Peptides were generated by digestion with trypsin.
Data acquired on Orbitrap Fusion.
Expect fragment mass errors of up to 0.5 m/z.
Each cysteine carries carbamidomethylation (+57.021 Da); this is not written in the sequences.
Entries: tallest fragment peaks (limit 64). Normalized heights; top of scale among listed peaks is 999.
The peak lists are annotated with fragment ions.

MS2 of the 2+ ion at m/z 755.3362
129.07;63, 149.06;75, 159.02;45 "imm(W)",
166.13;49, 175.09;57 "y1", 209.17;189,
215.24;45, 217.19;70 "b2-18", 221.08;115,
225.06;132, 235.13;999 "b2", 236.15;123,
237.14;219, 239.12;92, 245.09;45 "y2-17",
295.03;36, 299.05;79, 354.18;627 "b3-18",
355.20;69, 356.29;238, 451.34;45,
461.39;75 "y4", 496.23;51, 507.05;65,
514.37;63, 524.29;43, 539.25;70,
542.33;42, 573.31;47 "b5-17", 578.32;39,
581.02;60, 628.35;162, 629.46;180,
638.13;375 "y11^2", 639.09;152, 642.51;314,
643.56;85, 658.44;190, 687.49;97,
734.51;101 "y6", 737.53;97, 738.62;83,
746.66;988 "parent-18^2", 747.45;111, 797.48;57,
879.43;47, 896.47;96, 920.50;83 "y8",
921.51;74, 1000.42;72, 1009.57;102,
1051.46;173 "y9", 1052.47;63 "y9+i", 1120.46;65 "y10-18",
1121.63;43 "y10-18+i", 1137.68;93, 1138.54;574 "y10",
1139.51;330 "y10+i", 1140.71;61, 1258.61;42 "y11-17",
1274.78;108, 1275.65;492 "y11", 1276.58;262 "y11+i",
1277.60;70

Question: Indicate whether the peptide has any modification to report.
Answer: None.

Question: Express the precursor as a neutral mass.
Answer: The neutral mass is 1508.658 Da, from (m/z − 1.00728) × 2.

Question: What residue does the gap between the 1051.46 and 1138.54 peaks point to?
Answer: The difference is 87.08, which corresponds to serine (S), residue mass 87.03.

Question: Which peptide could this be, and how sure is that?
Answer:
#1 HPHSMGEWSQASR (99%)

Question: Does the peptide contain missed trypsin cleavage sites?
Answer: Missed cleavages: none.

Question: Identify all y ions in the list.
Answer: y1, y4, y6, y8, y9, y10 and y11.